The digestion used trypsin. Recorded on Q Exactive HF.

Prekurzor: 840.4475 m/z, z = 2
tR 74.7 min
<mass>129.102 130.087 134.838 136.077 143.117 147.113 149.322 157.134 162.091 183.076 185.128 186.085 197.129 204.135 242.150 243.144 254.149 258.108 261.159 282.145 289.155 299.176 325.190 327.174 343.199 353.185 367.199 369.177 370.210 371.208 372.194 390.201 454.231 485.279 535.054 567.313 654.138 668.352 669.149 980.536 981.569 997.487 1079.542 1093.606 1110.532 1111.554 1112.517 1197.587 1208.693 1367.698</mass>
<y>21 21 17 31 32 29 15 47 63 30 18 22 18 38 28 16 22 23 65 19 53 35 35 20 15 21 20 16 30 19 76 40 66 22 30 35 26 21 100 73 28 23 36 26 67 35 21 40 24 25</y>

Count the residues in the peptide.
Peptide length = 16 residues.

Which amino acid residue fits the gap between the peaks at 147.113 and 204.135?
Gap: 57.022 | Match: glycine (G) | Residue mass: 57.021

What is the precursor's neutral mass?
Neutral mass = 2 × (m/z − 1.00728) = 1678.880 Da.

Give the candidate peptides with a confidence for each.
ALQGISLDDVTLSYGK
Chance of being right: 99%
Other candidates: none close

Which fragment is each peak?
y(1) at 147.113, y(2) at 204.135, y(3) at 367.199, y(4) at 454.231, y(5) at 567.313, y(6) at 668.352, y(9) at 997.487, y(11) at 1197.587, y(13) at 1367.698, b(2) at 185.128, b(4) at 370.210, y(1)-H2O at 129.102, y(1)-NH3 at 130.087, b(4)-NH3 at 353.185, a(2) at 157.134, Y immonium at 136.077

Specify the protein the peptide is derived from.
Pyridine nucleotide-disulphide oxidoreductase (SP_0741, A0A0H2UPF6), residues 205 to 220.

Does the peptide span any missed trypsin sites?
None.